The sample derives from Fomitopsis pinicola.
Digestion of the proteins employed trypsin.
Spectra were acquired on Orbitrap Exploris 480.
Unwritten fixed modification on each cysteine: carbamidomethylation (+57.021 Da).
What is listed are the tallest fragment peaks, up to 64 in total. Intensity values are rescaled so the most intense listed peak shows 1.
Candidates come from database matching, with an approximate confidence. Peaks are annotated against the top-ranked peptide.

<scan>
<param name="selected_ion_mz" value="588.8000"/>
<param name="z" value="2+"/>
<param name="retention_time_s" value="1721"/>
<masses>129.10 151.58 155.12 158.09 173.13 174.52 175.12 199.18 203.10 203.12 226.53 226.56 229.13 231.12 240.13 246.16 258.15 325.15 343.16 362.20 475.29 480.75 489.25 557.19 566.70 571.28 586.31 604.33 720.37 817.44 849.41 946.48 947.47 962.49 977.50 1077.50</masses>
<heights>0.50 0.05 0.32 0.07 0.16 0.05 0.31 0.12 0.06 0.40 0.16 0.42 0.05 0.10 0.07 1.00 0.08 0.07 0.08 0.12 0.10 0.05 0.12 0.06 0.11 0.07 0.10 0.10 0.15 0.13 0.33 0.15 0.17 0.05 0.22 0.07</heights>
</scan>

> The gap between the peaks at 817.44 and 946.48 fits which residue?
They sit 129.04 apart, and that matches glutamate (E) (residue mass 129.04).

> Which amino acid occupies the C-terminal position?
Lysine, i.e. K.

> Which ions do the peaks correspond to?
362.20 = y(3), 475.29 = y(4), 604.33 = y(5), 817.44 = y(7), 946.48 = y(8), 1077.50 = y(9), 231.12 = b(2), 129.10 = y(1)-H2O, 258.15 = y(2)-NH3, 586.31 = y(5)-H2O, 203.12 = a(2)

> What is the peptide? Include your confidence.
VMENVELSQK, confident, 99%

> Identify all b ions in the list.
b2.